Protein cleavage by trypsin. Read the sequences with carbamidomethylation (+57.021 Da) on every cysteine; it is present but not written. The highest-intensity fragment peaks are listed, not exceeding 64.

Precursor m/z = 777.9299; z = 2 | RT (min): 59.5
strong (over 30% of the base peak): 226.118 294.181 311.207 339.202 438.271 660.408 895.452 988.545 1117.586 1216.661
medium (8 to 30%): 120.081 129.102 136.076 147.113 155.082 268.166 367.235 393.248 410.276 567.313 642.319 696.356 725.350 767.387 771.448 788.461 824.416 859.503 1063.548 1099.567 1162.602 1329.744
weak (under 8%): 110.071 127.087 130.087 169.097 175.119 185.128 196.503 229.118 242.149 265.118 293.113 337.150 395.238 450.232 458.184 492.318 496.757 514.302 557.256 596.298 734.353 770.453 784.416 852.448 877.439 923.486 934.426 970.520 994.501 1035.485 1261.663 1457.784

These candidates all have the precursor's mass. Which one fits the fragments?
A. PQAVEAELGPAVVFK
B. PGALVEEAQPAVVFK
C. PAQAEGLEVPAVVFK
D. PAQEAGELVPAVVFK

Which one? B, PGALVEEAQPAVVFK.

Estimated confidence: 99%
Assignments: b3 226.118 | y10 1117.586 | b4 339.202 | y6 660.408 | y11 1216.661 | a4 311.207 | y2 294.181 | b9 895.452 | y9 988.545 | b5 438.271 | y8 859.503 | b2 155.082 | y3 393.248 | y1 147.113 | a5 410.276 | immonium F 120.081 | b6 567.313 | y1-H2O 129.102 | b7 696.356 | int PAV 268.166 | b12 1162.602 | b8 767.387 | y12 1329.744 | b11 1063.548 | y10-H2O 1099.567 | int PAVV 367.235 | y7 788.461 | y4 492.318 | int PA 169.097 | y1-NH3 130.087 | int GAL 242.149 | int PAVVF 514.302 | b9-H2O 877.439 | a2 127.087 | int AL 185.128 | int EEAQ 458.184 | int VE 229.118